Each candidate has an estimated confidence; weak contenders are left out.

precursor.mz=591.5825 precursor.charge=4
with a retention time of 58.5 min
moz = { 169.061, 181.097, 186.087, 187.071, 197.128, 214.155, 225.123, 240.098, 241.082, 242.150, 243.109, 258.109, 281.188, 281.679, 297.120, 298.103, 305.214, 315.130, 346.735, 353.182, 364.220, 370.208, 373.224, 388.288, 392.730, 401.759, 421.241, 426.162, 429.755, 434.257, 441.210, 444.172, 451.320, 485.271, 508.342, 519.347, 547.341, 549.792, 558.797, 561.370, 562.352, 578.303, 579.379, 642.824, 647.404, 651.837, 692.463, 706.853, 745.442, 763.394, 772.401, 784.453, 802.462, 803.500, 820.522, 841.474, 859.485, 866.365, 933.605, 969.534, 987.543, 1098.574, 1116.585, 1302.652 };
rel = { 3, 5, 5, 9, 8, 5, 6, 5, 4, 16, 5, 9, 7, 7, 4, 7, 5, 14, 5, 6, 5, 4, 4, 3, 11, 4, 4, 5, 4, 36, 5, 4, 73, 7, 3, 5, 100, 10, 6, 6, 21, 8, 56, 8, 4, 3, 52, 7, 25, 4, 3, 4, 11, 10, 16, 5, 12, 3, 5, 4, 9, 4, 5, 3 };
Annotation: {"y1 +K(+304.21)": 451.320, "y2 +Q": 579.379, "y3 +L": 692.463, "y3 2+": 346.735, "y4 +Q": 820.522, "y5 +L": 933.605, "b1 +(+304.21)-E": 434.257, "b2 +L": 547.341, "b4 +PT": 745.442, "b5 +G": 802.462, "b6 +G": 859.485, "b7 +Q": 987.543, "b8 +E": 1116.585, "b10 +GE": 1302.652, "y2-H2O": 561.370, "y2-NH3": 562.352, "y2-NH3 2+": 281.679, "y4-NH3": 803.500, "b5-H2O": 784.453, "b6-H2O": 841.474, "b7-H2O": 969.534, "b8-H2O": 1098.574, "a2": 519.347, "internal-EG-H2O": 169.061, "internal-GQ": 186.087, "internal-EG": 187.071, "internal-QL-CO": 214.155, "internal-QE-H2O": 240.098, "internal-QL": 242.150, "internal-GGQ": 243.109, "internal-QE": 258.109, "internal-GQE-H2O": 297.120, "internal-GQE": 315.130, "internal-QLQ": 370.208, "internal-PTGGQ": 441.210, "internal-QEGE": 444.172, "cleaved tag": 305.214}
Suggested sequence: (+304.21)-ELPTGGQEGEQLQLQK(+304.21)
Estimated probability: 0.99
Could also be: n/a
PTMs: a TMTpro tag on the N-terminus and a TMTpro tag on K16
Monoisotopic mass: 2362.2989 Da
Precursor error: +0.8 ppm
Explained intensity: 79%
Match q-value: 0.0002
Source protein: Synaptosomal-associated protein 47 (Snap47, Q8R570)
Position in protein: 335-350
Residues whose order the peaks leave open: P3-T4, G9-E10

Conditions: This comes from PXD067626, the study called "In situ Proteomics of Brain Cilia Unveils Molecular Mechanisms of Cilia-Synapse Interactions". Sample from Mus musculus. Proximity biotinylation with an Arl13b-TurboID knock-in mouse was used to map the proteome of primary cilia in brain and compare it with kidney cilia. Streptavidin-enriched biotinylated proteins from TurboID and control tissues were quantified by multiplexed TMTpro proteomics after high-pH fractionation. Sample conditions: extract: streptavidin-enriched biotinylated proteins; fraction: fraction 5. Enzymatic digestion was performed using trypsin. Fragmentation = HCD.